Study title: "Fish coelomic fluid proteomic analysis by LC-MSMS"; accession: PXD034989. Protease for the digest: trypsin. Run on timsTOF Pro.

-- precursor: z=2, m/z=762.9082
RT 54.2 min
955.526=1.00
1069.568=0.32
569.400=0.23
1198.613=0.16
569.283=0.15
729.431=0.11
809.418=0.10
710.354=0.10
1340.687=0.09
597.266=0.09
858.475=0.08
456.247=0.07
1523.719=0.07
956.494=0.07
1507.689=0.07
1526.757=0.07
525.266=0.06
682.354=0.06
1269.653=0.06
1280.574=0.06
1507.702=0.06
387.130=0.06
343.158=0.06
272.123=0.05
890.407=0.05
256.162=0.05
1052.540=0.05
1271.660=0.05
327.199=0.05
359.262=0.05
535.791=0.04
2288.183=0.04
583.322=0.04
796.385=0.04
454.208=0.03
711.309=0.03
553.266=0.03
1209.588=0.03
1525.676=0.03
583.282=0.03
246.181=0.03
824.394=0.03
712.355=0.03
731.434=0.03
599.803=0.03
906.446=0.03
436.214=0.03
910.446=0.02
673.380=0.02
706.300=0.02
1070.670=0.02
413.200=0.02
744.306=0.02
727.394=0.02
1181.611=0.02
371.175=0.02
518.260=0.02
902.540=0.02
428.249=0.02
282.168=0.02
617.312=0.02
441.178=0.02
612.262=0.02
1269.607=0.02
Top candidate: ALAAENPEC[Carbamidomethyl]PLLVK - 99%
Molecular formula: C67H113N17O21S
Theoretical neutral mass: 1523.8018 Da
Precursor mass error: +0.1 ppm
Bonds covered: 11 of 13
Precursor neutral mass: 1523.802 Da
Assigned peaks: y8 955.53; y9 1069.57; y5 569.40; y10 1198.61; y6 729.43; PEC[Carbamidomethyl]PLL internal 710.35; y12 1340.69; PEC[Carbamidomethyl]PL internal 597.27; y7 858.48; b5 456.25; y11 1269.65; PEC[Carbamidomethyl] internal 387.13; AAE internal 272.12; b3 256.16; y9-17 1052.54; b4 327.20; y3 359.26; b8 796.39; b6-17 553.27; y2 246.18; y10^2+ 599.80; y13^2+ 727.39; C[Carbamidomethyl]PL internal 371.18; a5 428.25